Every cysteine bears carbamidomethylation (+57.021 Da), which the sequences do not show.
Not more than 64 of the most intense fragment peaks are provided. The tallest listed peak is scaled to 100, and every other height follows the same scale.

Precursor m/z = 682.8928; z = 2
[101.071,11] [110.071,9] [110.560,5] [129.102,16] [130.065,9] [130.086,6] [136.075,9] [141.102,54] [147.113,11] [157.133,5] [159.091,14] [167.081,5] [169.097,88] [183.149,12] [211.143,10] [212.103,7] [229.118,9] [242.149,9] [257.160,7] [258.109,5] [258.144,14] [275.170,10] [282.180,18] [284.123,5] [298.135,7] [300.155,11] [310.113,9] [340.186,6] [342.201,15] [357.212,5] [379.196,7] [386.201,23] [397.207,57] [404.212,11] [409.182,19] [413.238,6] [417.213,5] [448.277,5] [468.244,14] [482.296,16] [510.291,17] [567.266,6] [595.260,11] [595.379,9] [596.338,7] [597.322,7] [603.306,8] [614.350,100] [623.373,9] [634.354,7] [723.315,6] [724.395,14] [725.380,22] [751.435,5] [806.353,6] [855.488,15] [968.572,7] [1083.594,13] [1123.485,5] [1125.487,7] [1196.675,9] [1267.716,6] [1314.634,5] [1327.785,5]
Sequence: PALDLLQPIEQK, very high, 99%
Mods: none; Chemical formula: C62H105N15O19; Precursor mass error: -0.1 ppm; Intensity explained: 80%; Backbone bonds with an ion: 10 of 11; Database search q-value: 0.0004; Species: Sparus aurata; Observed mass: 1363.771 Da
Peaks accounted for:
mz,ion
101.071,imm Q
129.102,y1-H2O
130.086,y1-NH3
141.102,a2
147.113,y1
169.097,b2
183.149,PI-CO internal
211.143,PI internal
229.118,LD internal
242.149,LQ internal
257.160,y2-H2O
258.109,EQ internal
258.144,y2-NH3
275.170,y2
282.180,b3
300.155,ALD internal
340.186,PIE internal
342.201,LDL internal
379.196,b4-H2O
386.201,y3-H2O
397.207,b4
404.212,y3
413.238,ALDL internal
468.244,QPIE internal
482.296,a5
510.291,b5
595.379,a6
596.338,y5-H2O
597.322,y5-NH3
614.350,y5
623.373,b6
634.354,y11^2
724.395,y6-H2O
725.380,y6-NH3
751.435,b7
855.488,y7
968.572,y8
1083.594,y9
1196.675,y10
1267.716,y11

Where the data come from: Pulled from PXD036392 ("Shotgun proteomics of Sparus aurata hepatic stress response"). Species of origin: Sparus aurata. Recorded for this sample: material: liver; trial: net handling; time: 45 days. Proteins were digested with trypsin. These spectra were measured on Q Exactive.